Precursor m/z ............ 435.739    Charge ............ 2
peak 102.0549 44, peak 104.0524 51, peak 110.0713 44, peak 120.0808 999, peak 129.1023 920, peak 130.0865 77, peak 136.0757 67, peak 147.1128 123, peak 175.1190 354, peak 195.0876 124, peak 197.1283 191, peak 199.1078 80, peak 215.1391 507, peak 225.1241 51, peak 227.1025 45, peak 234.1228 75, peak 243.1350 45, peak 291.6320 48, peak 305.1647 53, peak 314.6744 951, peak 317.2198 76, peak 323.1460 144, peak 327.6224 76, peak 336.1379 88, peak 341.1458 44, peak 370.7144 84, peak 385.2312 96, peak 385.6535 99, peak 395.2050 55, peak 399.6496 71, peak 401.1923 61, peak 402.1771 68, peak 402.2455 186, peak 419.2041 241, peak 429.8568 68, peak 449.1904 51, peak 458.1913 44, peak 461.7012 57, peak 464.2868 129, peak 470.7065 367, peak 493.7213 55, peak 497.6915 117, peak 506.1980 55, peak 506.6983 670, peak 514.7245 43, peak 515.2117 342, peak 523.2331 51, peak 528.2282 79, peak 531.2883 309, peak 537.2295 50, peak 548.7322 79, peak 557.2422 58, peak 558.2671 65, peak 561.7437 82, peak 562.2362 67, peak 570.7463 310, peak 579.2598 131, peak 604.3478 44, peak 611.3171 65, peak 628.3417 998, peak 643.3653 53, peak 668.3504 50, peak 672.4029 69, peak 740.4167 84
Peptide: ELPENLR
Confidence in the match: fairly high, 95%
Competing matches: none in contention
Modified residues: none; Formula: C37H63N11O13; Calculated monoisotopic mass: 869.4607 Da; Explained intensity: 33%; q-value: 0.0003; Observed mass: 869.463 Da; Order not fixed by the main ion series: E1-L2, N5-L6
Fragment ions:
a1	102.0549
y1	175.1190
a2	215.1391
b2-18	225.1241
b2	243.1350
y5^2	314.6744
internal PEN	341.1458
y3	402.2455
y4	531.2883
y5-17	611.3171
y5	628.3417

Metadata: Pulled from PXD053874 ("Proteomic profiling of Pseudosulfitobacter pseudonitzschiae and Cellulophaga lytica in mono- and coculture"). Organisms in this study: Cellulophaga lytica and Pseudosulfitobacter pseudonitzschiae. Recorded for this sample: material: cells from agar colonies; medium: RMAR agar (1.2% agar). The proteins underwent trypsin digestion. Instrument = Orbitrap Exploris 480; fragmentation = HCD.